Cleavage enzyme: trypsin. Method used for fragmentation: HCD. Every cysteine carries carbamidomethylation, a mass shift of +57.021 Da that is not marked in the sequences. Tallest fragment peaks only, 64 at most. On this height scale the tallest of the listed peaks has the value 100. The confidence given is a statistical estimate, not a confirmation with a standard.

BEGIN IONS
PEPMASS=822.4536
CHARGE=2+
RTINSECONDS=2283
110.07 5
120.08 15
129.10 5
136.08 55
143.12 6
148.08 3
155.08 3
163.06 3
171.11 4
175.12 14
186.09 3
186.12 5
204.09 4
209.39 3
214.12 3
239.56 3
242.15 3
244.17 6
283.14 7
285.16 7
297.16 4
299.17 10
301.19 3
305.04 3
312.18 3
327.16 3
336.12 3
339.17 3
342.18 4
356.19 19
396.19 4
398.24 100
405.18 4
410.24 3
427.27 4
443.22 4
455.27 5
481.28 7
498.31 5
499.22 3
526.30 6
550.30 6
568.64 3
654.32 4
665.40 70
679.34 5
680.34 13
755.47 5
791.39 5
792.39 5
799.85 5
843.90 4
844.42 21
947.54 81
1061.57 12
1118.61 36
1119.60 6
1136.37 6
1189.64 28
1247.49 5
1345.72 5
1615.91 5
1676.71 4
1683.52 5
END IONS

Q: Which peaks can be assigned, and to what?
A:
129.10 y1-H2O
143.12 a2
155.08 internal PG
171.11 b2
186.09 internal QG
242.15 internal IQ
244.17 y2
283.14 internal PGQ
285.16 internal QGV
299.17 b3
301.19 y3
339.17 b4-NH3
342.18 internal VAGN
356.19 b4
398.24 y4
455.27 b5
498.31 a6
526.30 b6
550.30 internal PGQPGI
665.40 y7
680.34 b8-NH3
947.54 y10
1061.57 y11
1118.61 y12
1189.64 y13
1345.72 y15

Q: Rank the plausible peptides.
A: GIQGVAGNPGQPGIPGPK, very strong, 99%

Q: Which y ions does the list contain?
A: y2, y3, y4, y7, y10, y11, y12, y13 and y15.

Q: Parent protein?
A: Collagen alpha-5(IV) chain (COL4A5, P29400), residues 635 to 652.

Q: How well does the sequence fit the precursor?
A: m/z calculated: 822.4468. Resulting error: +8.2 ppm.

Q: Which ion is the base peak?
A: That peak, m/z 398.24, is y4: the last 4 residues (PGPK), charge 1+.